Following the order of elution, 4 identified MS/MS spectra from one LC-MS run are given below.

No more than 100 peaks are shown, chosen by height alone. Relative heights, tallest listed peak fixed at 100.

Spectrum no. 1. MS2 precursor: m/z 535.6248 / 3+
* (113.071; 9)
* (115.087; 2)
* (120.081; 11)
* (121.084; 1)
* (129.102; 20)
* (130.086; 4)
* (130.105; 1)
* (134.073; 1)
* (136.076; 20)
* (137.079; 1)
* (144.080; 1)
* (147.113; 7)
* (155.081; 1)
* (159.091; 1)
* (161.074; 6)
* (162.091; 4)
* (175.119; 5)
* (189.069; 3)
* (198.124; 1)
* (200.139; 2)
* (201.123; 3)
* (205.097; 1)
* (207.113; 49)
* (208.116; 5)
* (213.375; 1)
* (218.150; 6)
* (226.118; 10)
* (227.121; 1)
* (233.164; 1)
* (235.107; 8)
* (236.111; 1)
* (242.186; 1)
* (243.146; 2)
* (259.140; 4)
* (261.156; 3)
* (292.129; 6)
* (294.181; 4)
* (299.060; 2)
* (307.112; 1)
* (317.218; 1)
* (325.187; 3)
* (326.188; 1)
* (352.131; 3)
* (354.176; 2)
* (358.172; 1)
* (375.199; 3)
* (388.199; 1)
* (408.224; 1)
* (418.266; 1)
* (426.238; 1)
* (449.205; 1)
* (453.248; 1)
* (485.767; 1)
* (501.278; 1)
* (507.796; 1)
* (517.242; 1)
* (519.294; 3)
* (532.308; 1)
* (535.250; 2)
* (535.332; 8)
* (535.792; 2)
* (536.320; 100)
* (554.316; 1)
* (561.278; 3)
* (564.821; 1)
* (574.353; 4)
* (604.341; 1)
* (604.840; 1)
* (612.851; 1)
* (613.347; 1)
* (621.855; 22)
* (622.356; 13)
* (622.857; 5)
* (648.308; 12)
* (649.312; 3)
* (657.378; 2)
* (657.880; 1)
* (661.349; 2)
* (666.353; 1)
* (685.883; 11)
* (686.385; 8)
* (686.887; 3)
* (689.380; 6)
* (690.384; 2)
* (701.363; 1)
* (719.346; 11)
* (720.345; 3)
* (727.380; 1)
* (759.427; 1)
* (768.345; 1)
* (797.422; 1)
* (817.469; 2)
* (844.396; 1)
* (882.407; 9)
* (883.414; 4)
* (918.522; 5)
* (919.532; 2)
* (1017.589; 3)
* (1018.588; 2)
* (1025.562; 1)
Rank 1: SFGAPQVTKDGVTVAK
Match confidence: near certain
Fragment assignments:
imm F	120.081
imm F isotope	121.084
y1-H2O+	129.102
y1-NH3+	130.086
y1-H2O+ isotope	130.105
y1+	147.113
int PQ-CO	198.124
y2-H2O+	200.139
y2-NH3+	201.123
int FG	205.097
a2+	207.113
a2+ isotope	208.116
y2+	218.150
int PQ	226.118
int PQ isotope	227.121
b2+	235.107
b2+ isotope	236.111
b3+	292.129
y3+	317.218
int PQV	325.187
int PQV isotope	326.188
int GAPQ	354.176
y4+	418.266
y11-NH3++	564.821
y6+	574.353
y12-H2O++	612.851
y12-NH3++	613.347
y12++	621.855
y12++ isotope	622.356
y12++ 2nd isotope	622.857
y13++	657.378
y13++ isotope	657.880
y14++	685.883
y14++ isotope	686.385
y14++ 2nd isotope	686.887
y7+	689.380
y7+ isotope	690.384
y8+	817.469
y9+	918.522
y9+ isotope	919.532
y10+	1017.589
y10+ isotope	1018.588

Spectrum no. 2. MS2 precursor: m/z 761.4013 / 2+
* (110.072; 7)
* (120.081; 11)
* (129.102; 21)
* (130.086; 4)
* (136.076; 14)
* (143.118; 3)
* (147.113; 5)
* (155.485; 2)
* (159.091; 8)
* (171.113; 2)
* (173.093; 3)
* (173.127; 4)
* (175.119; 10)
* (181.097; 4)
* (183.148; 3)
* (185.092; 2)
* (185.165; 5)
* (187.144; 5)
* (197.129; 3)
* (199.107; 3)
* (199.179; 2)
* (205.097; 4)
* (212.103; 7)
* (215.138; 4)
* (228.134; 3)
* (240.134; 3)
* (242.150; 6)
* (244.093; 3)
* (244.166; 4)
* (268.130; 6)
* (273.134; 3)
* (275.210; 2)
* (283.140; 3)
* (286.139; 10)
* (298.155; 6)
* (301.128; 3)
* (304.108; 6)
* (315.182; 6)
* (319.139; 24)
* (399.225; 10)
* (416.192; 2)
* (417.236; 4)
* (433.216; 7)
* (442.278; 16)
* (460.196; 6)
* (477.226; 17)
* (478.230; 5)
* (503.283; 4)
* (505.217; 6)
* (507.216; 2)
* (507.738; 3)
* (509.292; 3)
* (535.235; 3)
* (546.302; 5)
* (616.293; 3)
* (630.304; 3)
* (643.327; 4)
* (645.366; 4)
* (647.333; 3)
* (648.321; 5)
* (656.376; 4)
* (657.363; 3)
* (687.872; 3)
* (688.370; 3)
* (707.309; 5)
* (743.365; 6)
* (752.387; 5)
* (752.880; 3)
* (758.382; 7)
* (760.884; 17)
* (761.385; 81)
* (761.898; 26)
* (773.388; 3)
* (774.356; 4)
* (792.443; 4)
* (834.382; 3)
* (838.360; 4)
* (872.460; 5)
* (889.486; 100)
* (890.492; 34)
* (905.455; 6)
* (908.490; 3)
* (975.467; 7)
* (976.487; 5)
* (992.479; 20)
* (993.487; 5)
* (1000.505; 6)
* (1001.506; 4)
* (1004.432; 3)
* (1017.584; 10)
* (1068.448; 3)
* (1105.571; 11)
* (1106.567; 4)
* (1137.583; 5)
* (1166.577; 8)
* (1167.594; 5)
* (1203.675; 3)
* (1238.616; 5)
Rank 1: FGNWKPFVIGGGSR
Match confidence: near certain
Fragment assignments:
imm F	120.081
imm W	159.091
y1+	175.119
b2+	205.097
int IGG	228.134
b3-H2O+	301.128
b3+	319.139
y5-NH3+	416.192
y5+	433.216
a4+	477.226
a4+ isotope	478.230
b4+	505.217
y10++	509.292
y6+	546.302
b5-NH3+	616.293
y7+	645.366
y13++	687.872
y13++ isotope	688.370
precursor-H2O++	752.387
y8+	792.443
y9-NH3+	872.460
y9+	889.486
y9+ isotope	890.492
b8+	976.487
y10+	1017.584
y11+	1203.675
Likely co-fragmented peptide: TTTIISFSNDPVAR (2+), giving b4+ 417.236, y4+ 442.278, y7+ 758.382, y9+ 992.479

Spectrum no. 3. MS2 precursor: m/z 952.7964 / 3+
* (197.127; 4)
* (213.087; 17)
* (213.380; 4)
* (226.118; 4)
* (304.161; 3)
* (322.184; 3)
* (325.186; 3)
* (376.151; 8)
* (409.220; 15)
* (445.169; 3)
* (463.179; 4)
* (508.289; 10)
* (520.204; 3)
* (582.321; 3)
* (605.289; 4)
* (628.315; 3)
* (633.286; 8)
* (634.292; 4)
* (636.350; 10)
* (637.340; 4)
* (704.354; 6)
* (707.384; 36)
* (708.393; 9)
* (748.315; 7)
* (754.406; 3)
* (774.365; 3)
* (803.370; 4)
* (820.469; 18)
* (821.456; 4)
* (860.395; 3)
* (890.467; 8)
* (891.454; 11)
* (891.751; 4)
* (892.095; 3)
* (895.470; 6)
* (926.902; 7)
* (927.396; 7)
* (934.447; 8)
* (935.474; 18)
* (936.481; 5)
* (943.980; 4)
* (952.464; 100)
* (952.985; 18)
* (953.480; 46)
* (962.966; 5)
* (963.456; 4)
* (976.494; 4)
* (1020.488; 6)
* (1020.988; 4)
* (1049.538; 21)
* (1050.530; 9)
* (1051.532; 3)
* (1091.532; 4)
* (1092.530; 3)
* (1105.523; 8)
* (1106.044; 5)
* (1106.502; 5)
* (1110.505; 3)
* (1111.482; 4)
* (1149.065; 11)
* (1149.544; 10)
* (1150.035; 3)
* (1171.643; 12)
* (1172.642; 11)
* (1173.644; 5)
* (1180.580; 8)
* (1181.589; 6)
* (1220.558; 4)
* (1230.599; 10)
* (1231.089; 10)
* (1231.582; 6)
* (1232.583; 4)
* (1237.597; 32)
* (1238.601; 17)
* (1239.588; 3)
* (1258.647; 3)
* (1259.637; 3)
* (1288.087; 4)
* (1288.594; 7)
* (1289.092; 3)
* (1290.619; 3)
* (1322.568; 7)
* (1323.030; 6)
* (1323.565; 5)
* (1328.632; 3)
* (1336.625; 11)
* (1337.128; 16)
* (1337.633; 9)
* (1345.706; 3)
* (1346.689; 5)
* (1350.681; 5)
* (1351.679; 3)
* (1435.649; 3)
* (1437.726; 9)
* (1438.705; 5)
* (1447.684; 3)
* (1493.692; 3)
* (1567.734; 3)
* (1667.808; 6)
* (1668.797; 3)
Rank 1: IAPDYSGIDEKTESLGMNDIAQVSFR
Match confidence: near certain
Fragment assignments:
int PD	213.087
y2+	322.184
int PDY	376.151
y3+	409.220
int PDYS	463.179
y4+	508.289
int PDYSG	520.204
int PDYSGI	633.286
int PDYSGI isotope	634.292
y5+	636.350
y6+	707.384
y6+ isotope	708.393
y7+	820.469
y17++	962.966
y18++	1020.488
y18++ isotope	1020.988
y9+	1049.538
y21++	1149.065
y10+	1180.580
y10+ isotope	1181.589
y11-NH3+	1220.558
y22++	1230.599
y11+	1237.597
y11+ isotope	1238.601
y23++	1288.087
y23++ isotope	1288.594
y23++ 2nd isotope	1289.092
b12+	1290.619
y24++	1336.625
y24++ isotope	1337.128
y24++ 2nd isotope	1337.633
y12+	1350.681
y12+ isotope	1351.679
y13+	1437.726
y15+	1667.808
y15+ isotope	1668.797

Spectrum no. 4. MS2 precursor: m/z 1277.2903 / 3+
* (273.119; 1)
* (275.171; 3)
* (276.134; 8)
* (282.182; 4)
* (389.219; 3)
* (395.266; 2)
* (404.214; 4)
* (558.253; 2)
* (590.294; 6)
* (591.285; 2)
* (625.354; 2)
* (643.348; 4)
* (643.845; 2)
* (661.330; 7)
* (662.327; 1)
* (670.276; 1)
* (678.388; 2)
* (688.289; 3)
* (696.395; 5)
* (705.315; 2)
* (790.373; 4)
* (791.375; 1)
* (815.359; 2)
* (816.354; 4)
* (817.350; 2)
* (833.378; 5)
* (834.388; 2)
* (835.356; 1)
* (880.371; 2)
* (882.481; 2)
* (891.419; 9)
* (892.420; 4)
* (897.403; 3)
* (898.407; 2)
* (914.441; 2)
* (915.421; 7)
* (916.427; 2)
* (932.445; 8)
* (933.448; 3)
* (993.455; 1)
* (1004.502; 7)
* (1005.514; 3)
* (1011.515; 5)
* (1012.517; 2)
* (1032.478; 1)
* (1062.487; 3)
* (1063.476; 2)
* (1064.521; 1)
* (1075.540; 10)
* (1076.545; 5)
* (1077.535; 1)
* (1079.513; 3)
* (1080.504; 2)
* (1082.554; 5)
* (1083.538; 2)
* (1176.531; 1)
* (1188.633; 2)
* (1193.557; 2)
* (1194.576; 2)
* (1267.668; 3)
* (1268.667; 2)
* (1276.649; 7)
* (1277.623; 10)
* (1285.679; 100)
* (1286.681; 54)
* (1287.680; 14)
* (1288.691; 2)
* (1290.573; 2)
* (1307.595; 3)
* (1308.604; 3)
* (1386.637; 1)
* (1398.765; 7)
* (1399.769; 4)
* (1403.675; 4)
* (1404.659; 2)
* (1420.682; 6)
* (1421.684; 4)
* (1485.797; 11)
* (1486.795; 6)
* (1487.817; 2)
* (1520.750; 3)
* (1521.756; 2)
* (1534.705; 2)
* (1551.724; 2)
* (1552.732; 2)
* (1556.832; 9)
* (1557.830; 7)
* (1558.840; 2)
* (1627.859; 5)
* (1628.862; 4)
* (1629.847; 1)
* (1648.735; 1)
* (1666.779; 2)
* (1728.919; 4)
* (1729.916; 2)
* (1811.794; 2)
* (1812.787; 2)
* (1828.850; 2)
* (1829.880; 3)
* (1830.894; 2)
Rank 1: FQLSDDQVFNNIMNYGNTTAASIPIALTEAWEAGK
Match confidence: near certain
Fragment assignments:
int GNT	273.119
y3+	275.171
b2+	276.134
int PIA	282.182
b3+	389.219
int IPIA	395.266
y4+	404.214
y5+	590.294
b5+	591.285
int PIALTE	625.354
y12++	643.348
y12++ isotope	643.845
y6+	661.330
y6+ isotope	662.327
b6-H2O+	688.289
y7+	790.373
y7+ isotope	791.375
b7-H2O+	816.354
y8+	891.419
y8+ isotope	892.420
b8-H2O+	915.421
b8-H2O+ isotope	916.427
y9+	1004.502
y9+ isotope	1005.514
b9-H2O+	1062.487
b9-NH3+	1063.476
y10+	1075.540
y10+ isotope	1076.545
y21++	1082.554
b10-H2O+	1176.531
y11+	1188.633
y12-H2O+	1267.668
y12-H2O+ isotope	1268.667
y12+	1285.679
y12+ isotope	1286.681
y12+ 2nd isotope	1287.680
y12+ 3rd isotope	1288.691
b11-H2O+	1290.573
b11+	1308.604
y13+	1398.765
y13+ isotope	1399.769
b12-H2O+	1403.675
b12-NH3+	1404.659
y14+	1485.797
y14+ isotope	1486.795
b13-H2O+	1534.705
y15+	1556.832
y15+ isotope	1557.830
y15+ 2nd isotope	1558.840
y16+	1627.859
y16+ isotope	1628.862
b14-H2O+	1648.735
y17+	1728.919
y17+ isotope	1729.916
b15-H2O+	1811.794
b15-H2O+ isotope	1812.787

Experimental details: The sample was taken from Maribacter sp. MAR_2009_72. The study asks how particle-associated Maribacter strains degrade laminarin without a canonical polysaccharide utilization locus. Maribacter sp. MAR_2009_72 was grown on limiting casamino acids alone or with added laminarin, glucose or galactose, in triplicate cultures, and whole-cell proteomes were compared. Experimental condition: strain: MAR_2009_72 (DSM 29384); material: cells; medium: HaHa_100V with 0.3 g/L casamino acids; treatment: galactose; dose: 2 g/L; time: harvest at OD600 0.25. Digestion: trypsin. Setup: Q Exactive HF, HCD.